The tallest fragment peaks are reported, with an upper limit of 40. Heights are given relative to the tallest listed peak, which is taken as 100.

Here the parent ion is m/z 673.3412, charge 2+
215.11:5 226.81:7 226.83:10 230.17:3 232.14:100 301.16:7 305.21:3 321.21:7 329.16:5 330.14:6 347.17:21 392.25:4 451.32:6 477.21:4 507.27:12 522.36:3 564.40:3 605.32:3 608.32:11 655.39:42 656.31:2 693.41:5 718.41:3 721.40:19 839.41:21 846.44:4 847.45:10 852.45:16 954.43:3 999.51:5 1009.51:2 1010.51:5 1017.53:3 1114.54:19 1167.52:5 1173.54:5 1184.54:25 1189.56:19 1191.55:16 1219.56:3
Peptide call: (+304.21)-SDTLMFN(+0.98)GR
Reliability: 0.99
Other possibilities: -
Modified residues: a TMTpro tag on the N-terminus and deamidation on N7
Chemical formula: C51[13C]7H93N13[15N]2O19S
Error: +0.7 ppm
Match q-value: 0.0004
Protein match: Lipoprotein (Bd3410, Q6MHX4)
Location: 97-105
Residues the ladder does not order: G8-R9
Peaks accounted for:
mz,ion
232.14,y2
347.17,y3
839.41,y7
954.43,y8
392.25,b1
507.27,b2
608.32,b3
721.40,b4
852.45,b5
999.51,b6
1114.54,b7
215.11,y2-NH3
329.16,y3-H2O
330.14,y3-NH3
477.21,y4-NH3
693.41,a4
305.21,tag ion

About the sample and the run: The proteins had been digested by trypsin. MS instrument: Orbitrap Fusion Lumos.